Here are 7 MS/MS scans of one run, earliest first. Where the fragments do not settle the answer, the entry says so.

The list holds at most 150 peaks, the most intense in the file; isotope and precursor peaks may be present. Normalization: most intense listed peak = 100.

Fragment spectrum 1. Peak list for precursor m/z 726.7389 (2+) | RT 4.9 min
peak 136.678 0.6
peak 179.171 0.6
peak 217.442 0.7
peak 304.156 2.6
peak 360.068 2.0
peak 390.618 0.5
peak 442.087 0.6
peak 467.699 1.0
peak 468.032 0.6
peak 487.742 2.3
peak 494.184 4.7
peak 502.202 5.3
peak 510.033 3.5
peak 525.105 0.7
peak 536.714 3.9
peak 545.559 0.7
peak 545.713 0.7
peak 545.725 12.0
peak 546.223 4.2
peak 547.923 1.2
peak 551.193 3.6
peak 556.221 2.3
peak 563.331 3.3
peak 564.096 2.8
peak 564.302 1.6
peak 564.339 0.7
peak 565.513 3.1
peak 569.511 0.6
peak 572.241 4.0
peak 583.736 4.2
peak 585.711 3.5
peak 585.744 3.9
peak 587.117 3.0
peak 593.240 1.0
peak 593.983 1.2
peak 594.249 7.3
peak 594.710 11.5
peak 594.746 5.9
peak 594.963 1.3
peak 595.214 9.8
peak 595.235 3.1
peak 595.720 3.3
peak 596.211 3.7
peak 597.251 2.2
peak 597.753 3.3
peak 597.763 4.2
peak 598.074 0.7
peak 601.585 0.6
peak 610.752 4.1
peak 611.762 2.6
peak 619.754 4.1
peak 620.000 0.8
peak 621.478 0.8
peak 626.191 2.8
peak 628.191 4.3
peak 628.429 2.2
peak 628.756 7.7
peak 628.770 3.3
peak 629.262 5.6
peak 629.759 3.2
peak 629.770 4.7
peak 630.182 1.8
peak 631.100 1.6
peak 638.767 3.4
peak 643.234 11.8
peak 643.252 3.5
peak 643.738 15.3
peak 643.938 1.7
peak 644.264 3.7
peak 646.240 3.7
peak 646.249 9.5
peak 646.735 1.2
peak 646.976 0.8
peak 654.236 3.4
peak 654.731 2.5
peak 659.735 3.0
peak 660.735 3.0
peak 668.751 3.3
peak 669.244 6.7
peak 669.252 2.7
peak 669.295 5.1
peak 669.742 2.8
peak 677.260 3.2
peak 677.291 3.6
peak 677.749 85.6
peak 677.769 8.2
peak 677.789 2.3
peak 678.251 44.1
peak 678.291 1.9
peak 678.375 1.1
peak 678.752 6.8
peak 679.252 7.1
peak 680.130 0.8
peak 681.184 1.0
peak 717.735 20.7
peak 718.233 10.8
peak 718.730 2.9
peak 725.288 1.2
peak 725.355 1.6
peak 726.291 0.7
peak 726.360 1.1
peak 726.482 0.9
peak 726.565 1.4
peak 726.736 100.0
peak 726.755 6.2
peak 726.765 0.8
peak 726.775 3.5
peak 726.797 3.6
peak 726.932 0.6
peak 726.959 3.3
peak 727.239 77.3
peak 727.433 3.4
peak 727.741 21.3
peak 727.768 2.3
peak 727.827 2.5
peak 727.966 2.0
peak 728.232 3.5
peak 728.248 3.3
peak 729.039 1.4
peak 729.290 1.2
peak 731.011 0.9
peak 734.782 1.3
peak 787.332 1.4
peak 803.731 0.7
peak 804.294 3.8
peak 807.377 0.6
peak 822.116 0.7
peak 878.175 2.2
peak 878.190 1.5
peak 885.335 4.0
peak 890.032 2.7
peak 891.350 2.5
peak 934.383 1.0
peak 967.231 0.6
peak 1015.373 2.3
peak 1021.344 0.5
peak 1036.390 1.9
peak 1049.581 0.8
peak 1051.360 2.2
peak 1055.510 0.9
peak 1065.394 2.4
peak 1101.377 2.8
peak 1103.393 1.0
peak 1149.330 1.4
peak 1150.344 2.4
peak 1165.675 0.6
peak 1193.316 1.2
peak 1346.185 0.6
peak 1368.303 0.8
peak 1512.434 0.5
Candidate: S(+79.97)PSS(+79.97)EDDRDER
Conf.: 99%
Lower-ranked matches: none close
Modified residues: phosphorylation on S1 and phosphorylation on S4
Calculated monoisotopic mass: 1451.4603 Da
Protein's organism: Homo sapiens
Order not shown by the fragments: E5-D7, R8-D9, E10-R11
Peak labels:
- 304.156: y2
- 934.383: y7
- 467.699: y7 2+
- 1101.377: y8
- 551.193: y8 2+
- 594.710: y9 2+
- 643.234: y10 2+
- 878.190: b7
- 1149.330: b9
- 787.332: y6-H2O
- 502.202: y8-H3PO4 2+
- 545.725: y9-H3PO4 2+
- 585.711: y9-H2O 2+
- 594.249: y10-H3PO4 2+
- 677.749: parent-H3PO4 2+
- 717.735: parent-H2O 2+
- 726.736: parent 2+
- 546.223: y9-H3PO4 2+ isotope
- 594.746: y10-H3PO4 2+ isotope
- 595.214: y9 2+ isotope
- 595.720: y9 2+ 2nd isotope
- 643.738: y10 2+ isotope
- 678.251: parent-H3PO4 2+ isotope
- 678.752: parent-H3PO4 2+ 2nd isotope
- 679.252: parent-H3PO4 2+ 3rd isotope
- 718.233: parent-H2O 2+ isotope
- 718.730: parent-H2O 2+ 2nd isotope

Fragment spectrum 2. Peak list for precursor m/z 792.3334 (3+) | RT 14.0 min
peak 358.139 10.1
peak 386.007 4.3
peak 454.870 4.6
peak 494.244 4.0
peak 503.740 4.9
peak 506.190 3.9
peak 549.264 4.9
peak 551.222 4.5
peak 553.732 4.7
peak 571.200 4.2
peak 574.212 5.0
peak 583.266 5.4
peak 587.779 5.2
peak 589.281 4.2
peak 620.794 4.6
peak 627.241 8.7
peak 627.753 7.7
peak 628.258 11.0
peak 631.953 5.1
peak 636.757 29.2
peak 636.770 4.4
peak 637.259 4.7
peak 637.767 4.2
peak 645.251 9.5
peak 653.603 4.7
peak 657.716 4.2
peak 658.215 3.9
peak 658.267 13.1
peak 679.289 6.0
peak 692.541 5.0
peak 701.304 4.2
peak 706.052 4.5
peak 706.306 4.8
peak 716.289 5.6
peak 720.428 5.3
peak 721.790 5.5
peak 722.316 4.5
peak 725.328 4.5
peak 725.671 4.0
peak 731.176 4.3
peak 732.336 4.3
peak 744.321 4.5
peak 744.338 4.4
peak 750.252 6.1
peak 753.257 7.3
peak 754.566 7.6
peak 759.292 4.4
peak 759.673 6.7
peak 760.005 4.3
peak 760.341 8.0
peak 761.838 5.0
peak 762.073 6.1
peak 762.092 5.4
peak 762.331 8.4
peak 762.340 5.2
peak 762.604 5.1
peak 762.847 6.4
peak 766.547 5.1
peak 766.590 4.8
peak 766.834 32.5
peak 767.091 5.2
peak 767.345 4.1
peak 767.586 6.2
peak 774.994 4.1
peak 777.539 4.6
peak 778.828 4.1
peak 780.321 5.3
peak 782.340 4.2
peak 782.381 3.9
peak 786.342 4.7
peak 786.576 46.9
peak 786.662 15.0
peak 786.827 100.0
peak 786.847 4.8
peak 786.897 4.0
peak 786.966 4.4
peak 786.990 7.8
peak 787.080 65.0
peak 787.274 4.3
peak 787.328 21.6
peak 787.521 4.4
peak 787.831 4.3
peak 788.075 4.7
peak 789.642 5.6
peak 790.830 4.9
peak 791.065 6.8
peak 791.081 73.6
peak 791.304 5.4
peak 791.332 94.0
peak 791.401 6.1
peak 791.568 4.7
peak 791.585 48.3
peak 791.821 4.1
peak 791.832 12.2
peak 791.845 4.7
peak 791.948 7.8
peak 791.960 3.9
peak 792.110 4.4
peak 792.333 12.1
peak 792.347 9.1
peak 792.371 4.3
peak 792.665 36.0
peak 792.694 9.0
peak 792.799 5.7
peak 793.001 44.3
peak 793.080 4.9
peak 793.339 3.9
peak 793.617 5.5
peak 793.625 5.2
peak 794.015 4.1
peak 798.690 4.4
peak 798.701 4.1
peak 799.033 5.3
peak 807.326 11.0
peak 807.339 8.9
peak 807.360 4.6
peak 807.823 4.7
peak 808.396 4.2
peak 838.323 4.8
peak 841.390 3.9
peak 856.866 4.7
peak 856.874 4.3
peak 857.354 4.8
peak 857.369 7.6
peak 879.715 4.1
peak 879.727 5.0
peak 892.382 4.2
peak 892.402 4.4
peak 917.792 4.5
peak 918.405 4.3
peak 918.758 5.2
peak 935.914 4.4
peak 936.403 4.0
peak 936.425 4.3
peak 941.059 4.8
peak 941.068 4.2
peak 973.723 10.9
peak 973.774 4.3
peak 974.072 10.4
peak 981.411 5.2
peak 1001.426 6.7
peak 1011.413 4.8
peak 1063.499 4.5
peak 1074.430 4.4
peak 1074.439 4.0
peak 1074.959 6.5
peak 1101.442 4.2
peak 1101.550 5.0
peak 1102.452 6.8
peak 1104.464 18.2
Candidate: EVM(+15.99)ESAVGNSSGSGQNEES(+79.97)PRK
Conf.: 75%
Lower-ranked matches: EVM(+15.99)ESAVGNSSGS(+79.97)GQNEESPRK, 5%; something else, 20%
Same sequence; the site is what is uncertain.
Protein's organism: Homo sapiens
Peak labels (first sequence):
- 721.790: y13 2+
- 778.828: y14 2+
- 807.326: y15 2+
- 856.866: y16 2+
- 892.382: y17 2+
- 935.914: y18 2+
- 716.289: y20 3+
- 762.331: b7
- 549.264: y4-H2O
- 679.289: y5-NH3
- 807.339: y6-H2O
- 553.732: y9-H2O 2+
- 358.139: b3-H2O
- 574.212: b5-H2O
- 645.251: b6-H2O
- 744.321: b7-H2O
- 759.673: parent-H3PO4 3+
- 786.342: parent-H2O 3+
- 786.662: parent-NH3 3+
- 792.333: parent 3+
- 760.005: parent-H3PO4 3+ isotope
- 760.341: parent-H3PO4 3+ 2nd isotope
- 807.823: y15 2+ isotope
- 857.369: y16 2+ isotope

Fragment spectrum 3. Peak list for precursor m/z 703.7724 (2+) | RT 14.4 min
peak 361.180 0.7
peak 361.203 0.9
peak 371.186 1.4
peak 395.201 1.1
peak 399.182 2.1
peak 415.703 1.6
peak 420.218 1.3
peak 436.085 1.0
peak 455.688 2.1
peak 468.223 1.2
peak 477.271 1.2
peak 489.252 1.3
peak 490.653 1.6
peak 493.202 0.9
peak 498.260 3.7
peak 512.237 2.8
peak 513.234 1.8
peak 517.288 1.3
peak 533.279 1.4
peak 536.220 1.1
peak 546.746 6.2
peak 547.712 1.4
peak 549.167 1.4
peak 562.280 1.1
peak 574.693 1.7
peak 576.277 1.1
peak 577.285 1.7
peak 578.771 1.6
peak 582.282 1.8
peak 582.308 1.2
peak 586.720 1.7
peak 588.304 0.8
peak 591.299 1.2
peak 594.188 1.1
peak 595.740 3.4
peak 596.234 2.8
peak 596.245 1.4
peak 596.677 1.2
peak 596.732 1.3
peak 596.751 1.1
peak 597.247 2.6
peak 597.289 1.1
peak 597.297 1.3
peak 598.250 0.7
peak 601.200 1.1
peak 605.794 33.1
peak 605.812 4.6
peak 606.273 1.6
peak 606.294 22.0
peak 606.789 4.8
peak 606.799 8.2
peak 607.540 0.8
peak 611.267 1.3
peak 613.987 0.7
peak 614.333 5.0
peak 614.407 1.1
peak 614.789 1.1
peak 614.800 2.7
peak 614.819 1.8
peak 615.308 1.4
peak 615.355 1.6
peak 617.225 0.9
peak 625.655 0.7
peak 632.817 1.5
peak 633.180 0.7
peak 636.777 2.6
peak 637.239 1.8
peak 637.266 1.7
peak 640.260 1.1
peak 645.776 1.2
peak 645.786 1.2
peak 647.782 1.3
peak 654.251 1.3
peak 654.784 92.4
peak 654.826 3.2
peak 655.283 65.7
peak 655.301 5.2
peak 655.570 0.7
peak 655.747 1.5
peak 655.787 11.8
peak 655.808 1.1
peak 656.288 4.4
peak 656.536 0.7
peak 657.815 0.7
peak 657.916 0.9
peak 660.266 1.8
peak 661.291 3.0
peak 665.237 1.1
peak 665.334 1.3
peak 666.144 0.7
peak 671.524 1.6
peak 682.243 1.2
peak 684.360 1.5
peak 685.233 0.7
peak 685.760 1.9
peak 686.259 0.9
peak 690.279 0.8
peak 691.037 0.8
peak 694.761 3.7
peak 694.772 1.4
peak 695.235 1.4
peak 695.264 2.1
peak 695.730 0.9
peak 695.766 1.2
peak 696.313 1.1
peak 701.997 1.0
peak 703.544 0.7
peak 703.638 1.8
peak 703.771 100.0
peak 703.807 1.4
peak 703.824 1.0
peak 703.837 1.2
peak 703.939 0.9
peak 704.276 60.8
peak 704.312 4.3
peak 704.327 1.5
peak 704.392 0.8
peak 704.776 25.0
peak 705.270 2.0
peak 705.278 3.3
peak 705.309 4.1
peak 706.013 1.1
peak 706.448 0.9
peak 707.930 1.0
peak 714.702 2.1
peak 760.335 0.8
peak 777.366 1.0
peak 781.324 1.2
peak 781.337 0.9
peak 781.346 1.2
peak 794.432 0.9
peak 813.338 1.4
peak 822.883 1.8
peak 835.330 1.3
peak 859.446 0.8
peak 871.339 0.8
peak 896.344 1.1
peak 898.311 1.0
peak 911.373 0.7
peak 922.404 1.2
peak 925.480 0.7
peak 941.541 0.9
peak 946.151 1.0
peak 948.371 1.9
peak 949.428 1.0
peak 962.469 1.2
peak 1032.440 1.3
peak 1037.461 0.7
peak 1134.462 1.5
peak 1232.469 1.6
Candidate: SES(+79.97)LES(+79.97)PRGER
Conf.: 99%
Lower-ranked matches: none close
Modified residues: phosphorylation on S3 and phosphorylation on S6
Calculated monoisotopic mass: 1405.5276 Da
Protein's organism: Homo sapiens
Order not shown by the fragments: G9-R11
Peak labels:
- 361.180: y3
- 517.288: y4
- 614.333: y5
- 781.337: y6
- 455.688: y7 2+
- 512.237: y8 2+
- 595.740: y9 2+
- 660.266: y10 2+
- 925.480: y8-H3PO4
- 546.746: y9-H3PO4 2+
- 586.720: y9-H2O 2+
- 611.267: y10-H3PO4 2+
- 399.182: b4-H3PO4
- 695.235: b6-H3PO4
- 948.371: b8-H3PO4
- 1134.462: b10-H3PO4
- 654.784: parent-H3PO4 2+
- 694.761: parent-H2O 2+
- 703.771: parent 2+
- 596.245: y9 2+ isotope
- 596.751: y9 2+ 2nd isotope
- 655.283: parent-H3PO4 2+ isotope
- 695.264: parent-H2O 2+ isotope
- 695.766: parent-H2O 2+ 2nd isotope

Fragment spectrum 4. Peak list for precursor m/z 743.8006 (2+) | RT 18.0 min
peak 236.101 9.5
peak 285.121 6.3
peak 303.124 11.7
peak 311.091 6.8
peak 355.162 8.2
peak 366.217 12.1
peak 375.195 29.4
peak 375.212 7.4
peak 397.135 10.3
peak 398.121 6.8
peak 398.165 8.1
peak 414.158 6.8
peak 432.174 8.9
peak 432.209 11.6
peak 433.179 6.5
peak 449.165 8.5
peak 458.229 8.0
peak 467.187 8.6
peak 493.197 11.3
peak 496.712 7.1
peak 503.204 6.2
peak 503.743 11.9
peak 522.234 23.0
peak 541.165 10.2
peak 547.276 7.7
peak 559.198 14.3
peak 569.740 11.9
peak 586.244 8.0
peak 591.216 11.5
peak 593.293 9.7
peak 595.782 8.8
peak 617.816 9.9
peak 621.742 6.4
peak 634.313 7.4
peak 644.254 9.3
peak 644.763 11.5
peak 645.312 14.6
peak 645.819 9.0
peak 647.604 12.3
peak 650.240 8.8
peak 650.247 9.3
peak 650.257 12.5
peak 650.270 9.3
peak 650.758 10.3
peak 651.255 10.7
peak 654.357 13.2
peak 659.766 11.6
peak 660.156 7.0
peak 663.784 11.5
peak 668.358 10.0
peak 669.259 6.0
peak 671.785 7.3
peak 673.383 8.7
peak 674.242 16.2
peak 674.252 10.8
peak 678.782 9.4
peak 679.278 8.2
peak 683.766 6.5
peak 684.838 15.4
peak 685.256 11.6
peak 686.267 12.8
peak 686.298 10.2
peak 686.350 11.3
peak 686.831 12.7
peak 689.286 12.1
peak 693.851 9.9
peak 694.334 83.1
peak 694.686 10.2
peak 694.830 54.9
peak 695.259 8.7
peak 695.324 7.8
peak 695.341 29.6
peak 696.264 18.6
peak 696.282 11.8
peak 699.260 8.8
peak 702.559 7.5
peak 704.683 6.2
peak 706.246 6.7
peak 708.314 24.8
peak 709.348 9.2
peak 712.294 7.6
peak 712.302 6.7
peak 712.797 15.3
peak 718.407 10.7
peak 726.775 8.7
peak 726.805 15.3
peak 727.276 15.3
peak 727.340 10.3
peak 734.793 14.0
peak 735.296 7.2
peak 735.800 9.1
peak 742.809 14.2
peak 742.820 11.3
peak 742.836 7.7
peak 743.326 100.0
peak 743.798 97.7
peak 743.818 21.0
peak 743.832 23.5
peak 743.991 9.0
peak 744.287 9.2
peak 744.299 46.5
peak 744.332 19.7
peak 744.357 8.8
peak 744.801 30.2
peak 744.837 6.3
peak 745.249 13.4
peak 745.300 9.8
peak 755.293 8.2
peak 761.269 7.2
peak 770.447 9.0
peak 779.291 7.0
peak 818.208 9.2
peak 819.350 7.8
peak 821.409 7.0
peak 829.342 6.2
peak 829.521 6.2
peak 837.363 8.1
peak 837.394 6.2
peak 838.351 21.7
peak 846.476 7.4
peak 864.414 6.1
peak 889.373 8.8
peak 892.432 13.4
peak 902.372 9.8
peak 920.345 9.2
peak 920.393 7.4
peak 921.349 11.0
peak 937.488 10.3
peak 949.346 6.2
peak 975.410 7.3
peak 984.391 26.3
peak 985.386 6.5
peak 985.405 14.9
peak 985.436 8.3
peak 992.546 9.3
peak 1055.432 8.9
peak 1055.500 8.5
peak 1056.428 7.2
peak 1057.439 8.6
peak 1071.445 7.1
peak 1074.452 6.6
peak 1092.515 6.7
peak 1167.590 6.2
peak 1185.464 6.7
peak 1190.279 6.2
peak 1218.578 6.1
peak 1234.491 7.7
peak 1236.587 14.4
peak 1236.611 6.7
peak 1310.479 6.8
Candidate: STNEAM(+15.99)EWM(+15.99)NNK
Conf.: 99%
Lower-ranked matches: none close
Modified residues: oxidation on M6 and oxidation on M9
Calculated monoisotopic mass: 1485.5864 Da
Protein's organism: Homo sapiens
Order not shown by the fragments: S1-E4, N10-K12
Peak labels:
- 375.195: y3
- 522.234: y4
- 708.314: y5
- 837.363: y6
- 984.391: y7
- 1055.432: y8
- 432.174: b4
- 503.204: b5
- 650.247: b6
- 779.291: b7
- 819.350: y6-H2O
- 920.393: y7-CH4SO
- 285.121: b3-H2O
- 414.158: b4-H2O
- 761.269: b7-H2O
- 734.793: parent-H2O 2+
- 743.798: parent 2+
- 735.296: parent-H2O 2+ isotope
- 735.800: parent-H2O 2+ 2nd isotope
- 985.386: y7 isotope
- 1056.428: y8 isotope
- 1057.439: y8 2nd isotope

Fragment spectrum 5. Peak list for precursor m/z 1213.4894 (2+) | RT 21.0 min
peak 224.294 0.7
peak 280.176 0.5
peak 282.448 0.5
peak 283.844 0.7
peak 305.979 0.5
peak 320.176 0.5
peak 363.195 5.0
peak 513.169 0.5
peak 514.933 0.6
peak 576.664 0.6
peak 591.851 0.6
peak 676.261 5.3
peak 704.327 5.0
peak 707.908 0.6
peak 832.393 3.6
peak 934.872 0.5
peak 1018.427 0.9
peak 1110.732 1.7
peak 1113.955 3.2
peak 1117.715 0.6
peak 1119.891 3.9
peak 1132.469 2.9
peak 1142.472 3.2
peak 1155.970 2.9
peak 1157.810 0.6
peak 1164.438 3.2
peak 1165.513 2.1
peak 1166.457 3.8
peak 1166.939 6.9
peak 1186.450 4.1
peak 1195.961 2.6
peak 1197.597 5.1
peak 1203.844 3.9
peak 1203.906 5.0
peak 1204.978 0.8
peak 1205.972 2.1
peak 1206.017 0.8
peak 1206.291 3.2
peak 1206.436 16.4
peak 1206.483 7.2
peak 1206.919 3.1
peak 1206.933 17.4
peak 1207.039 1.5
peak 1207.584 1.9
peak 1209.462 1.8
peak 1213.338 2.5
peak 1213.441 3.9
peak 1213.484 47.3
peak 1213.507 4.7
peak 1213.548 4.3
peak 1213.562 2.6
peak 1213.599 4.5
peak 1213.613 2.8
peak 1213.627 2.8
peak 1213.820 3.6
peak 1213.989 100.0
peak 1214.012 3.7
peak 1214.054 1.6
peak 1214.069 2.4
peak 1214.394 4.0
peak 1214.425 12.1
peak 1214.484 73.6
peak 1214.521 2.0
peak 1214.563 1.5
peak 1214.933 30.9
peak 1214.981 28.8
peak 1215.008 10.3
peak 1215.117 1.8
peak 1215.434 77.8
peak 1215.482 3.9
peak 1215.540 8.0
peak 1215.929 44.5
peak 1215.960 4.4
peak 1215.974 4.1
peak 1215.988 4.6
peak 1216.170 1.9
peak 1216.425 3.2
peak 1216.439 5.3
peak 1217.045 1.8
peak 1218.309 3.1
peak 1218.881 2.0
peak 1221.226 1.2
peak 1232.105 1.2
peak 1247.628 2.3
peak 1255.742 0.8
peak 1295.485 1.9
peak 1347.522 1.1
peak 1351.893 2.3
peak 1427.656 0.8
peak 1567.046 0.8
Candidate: SGGGTGEEPGS(+79.97)QGLNGEAGPEDSTR
Conf.: 40%
Lower-ranked matches: S(+79.97)GGGTGEEPGSQGLNGEAGPEDSTR, 15%; something else, 45%
Same sequence; the site is what is uncertain.
Peak labels (first sequence):
- 363.195: y3
- 704.327: y6
- 832.393: y8
- 1018.427: y10
- 1132.469: y11
- 1204.978: parent-NH3 2+
- 1213.484: parent 2+

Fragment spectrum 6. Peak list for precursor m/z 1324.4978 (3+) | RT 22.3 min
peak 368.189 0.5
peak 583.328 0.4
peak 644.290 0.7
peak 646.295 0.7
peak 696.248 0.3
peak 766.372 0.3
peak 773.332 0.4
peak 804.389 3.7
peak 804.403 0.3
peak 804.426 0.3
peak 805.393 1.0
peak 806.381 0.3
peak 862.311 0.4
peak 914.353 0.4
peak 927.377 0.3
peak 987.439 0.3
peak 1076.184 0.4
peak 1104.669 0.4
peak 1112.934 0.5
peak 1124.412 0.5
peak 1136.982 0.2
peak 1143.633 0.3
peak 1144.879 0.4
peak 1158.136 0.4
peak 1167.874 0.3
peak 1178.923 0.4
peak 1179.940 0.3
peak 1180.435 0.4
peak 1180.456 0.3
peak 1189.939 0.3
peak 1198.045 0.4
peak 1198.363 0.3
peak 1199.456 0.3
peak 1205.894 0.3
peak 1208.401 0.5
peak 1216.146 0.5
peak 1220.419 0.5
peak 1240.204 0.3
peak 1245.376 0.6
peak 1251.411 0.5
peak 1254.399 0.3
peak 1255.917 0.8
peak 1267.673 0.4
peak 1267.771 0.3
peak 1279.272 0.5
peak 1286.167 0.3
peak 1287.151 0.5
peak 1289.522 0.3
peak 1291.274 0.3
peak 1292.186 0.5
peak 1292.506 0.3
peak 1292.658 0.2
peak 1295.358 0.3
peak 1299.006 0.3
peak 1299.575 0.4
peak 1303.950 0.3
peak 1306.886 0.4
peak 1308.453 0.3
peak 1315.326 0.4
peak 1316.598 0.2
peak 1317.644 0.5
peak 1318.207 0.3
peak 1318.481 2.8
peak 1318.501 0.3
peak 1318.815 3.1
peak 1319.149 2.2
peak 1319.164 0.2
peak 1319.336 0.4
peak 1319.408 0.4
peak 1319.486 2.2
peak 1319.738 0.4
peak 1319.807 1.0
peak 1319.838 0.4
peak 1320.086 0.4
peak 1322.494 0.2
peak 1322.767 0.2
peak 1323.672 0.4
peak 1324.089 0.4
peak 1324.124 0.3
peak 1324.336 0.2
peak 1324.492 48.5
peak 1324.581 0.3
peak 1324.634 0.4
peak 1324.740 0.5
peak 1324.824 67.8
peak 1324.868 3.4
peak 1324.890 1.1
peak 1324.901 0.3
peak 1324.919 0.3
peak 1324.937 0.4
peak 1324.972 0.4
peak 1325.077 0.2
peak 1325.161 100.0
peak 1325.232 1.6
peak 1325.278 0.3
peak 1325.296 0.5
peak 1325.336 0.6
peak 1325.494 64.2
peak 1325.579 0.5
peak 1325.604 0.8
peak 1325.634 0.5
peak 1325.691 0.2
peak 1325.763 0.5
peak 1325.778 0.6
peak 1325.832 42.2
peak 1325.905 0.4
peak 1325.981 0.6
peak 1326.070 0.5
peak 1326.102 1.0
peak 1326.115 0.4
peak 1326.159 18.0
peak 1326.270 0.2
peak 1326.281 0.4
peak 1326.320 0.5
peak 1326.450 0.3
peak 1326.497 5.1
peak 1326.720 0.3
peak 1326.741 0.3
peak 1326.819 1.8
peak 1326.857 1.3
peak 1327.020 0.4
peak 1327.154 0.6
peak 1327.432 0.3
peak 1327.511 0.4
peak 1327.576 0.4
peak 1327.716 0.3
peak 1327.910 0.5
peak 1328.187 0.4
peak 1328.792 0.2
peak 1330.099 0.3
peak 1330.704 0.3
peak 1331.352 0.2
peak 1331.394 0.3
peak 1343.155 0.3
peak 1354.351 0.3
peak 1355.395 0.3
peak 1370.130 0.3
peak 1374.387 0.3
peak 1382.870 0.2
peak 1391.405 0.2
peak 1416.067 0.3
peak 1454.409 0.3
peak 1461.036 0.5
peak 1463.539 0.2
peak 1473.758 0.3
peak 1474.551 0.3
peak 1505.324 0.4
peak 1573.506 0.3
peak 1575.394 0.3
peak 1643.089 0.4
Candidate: EKQEEEVDY(+79.97)ESEEEEEREGEENDDEDMQEER
Conf.: 55%
Lower-ranked matches: something else, 45%
Peak labels:
- 644.290: b5
- 773.332: b6
- 987.439: b8
- 1461.036: b23 2+
- 696.248: y11-H2O 2+
- 1189.939: y19-H2O 2+
- 368.189: b3-H2O
- 1318.481: parent-H2O 3+
- 1324.492: parent 3+
- 1318.815: parent-H2O 3+ isotope
- 1319.149: parent-H2O 3+ 2nd isotope

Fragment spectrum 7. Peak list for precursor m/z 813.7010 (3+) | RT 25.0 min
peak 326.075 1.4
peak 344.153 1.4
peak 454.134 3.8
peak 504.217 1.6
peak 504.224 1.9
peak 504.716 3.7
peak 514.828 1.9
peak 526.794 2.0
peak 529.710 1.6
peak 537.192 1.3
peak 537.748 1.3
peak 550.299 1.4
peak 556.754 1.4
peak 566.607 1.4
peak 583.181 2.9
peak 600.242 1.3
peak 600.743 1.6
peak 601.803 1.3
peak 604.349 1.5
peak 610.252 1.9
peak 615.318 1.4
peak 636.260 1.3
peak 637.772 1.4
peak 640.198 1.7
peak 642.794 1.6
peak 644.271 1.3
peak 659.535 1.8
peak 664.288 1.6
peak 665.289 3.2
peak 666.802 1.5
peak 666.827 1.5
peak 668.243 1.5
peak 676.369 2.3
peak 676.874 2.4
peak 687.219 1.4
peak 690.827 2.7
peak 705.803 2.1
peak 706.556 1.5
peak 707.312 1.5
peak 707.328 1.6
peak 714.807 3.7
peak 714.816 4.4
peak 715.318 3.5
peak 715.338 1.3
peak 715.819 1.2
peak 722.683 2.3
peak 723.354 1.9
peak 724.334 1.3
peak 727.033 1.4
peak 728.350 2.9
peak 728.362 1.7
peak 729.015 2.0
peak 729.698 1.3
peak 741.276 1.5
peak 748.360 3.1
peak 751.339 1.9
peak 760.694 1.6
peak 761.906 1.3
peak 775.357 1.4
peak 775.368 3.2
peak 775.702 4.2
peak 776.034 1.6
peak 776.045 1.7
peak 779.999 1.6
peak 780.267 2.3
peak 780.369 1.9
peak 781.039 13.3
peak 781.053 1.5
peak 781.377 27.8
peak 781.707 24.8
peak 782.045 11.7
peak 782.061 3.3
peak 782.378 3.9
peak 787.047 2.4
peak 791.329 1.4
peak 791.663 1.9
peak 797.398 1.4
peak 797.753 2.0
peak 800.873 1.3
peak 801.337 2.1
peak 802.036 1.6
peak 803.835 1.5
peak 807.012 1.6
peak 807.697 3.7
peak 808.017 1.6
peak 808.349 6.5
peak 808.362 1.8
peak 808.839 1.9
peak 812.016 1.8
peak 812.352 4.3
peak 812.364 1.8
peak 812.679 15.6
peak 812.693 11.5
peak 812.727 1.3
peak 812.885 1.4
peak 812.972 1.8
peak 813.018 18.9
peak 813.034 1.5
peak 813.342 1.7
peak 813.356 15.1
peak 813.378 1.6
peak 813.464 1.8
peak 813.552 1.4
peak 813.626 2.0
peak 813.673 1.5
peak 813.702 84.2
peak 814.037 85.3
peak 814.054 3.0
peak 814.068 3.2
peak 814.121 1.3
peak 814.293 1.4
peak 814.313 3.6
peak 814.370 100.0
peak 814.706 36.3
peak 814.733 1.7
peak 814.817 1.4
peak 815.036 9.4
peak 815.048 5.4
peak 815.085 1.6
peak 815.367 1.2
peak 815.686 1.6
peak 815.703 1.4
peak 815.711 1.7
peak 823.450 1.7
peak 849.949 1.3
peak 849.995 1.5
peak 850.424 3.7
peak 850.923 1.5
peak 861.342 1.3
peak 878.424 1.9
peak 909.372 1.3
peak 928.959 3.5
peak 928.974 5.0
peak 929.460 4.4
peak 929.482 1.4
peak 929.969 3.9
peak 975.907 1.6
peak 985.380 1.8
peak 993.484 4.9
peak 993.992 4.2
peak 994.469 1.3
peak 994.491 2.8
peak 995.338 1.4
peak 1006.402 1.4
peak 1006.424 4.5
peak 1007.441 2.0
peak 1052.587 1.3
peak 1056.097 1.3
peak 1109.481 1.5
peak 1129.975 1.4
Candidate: TGS(+79.97)QEGTSMEGSRPAAPAEPGTLK
Conf.: 45%
Lower-ranked matches: T(+79.97)GSQEGTSMEGSRPAAPAEPGTLK, 40%
Same sequence; the site is what is uncertain.
Protein's organism: Homo sapiens
Peak labels (first sequence):
- 604.349: y12 2+
- 676.369: y14 2+
- 928.959: y19 2+
- 993.484: y20 2+
- 326.075: b3
- 454.134: b4
- 583.181: b5
- 640.198: b6
- 861.342: b9-H3PO4
- 781.039: parent-H3PO4 3+
- 807.697: parent-H2O 3+
- 813.702: parent 3+
- 676.874: y14 2+ isotope
- 781.377: parent-H3PO4 3+ isotope
- 781.707: parent-H3PO4 3+ 2nd isotope
- 782.045: parent-H3PO4 3+ 3rd isotope
- 814.037: parent 3+ isotope
- 929.460: y19 2+ isotope
- 929.969: y19 2+ 2nd isotope
- 993.992: y20 2+ isotope
- 994.491: y20 2+ 2nd isotope

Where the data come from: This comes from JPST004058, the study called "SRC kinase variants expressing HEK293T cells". Species sampled: Homo sapiens. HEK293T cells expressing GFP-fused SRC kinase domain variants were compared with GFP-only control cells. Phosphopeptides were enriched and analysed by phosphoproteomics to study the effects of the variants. Recorded for this sample: strain: HEK293T; material: cell lysate; extract: TiO2 phosphopeptide enrichment. Digestion of the proteins employed trypsin.